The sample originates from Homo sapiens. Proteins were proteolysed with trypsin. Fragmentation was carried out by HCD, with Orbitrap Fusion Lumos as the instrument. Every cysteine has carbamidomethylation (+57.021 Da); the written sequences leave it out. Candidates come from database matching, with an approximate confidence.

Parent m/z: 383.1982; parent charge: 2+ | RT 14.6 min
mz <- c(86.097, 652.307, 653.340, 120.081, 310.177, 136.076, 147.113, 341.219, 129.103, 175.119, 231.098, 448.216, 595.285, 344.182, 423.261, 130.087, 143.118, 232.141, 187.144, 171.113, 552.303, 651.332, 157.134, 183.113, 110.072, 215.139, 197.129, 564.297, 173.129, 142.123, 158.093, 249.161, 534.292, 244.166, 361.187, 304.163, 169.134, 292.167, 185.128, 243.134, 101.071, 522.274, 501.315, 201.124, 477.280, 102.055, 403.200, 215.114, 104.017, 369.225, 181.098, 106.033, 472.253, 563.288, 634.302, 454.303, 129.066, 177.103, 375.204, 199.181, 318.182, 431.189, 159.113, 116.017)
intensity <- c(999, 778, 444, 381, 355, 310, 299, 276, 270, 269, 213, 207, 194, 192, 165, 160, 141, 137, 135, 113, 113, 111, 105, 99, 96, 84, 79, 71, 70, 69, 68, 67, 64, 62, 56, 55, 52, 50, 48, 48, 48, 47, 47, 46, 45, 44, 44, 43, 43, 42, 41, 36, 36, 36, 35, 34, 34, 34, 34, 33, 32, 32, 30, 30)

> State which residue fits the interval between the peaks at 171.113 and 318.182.
Subtraction gives 147.069, which matches the residue mass of phenylalanine (F) (147.068).

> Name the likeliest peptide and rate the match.
IGFSEGR
P(correct): 99%

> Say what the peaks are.
imm. L/I 86.10, imm. E 102.06, imm. F 120.08, a2 143.12, y1-NH3 158.09, b2 171.11, y1 175.12, y2-NH3 215.11, y2 232.14, b3 318.18, y3 361.19, y4-NH3 431.19, y4 448.22, y5 595.29, y6-H2O 634.30, y6 652.31

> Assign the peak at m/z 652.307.
Ion: y6. m/z: 652.307. Corresponds to the last 6 residues (GFSEGR), charge 1+.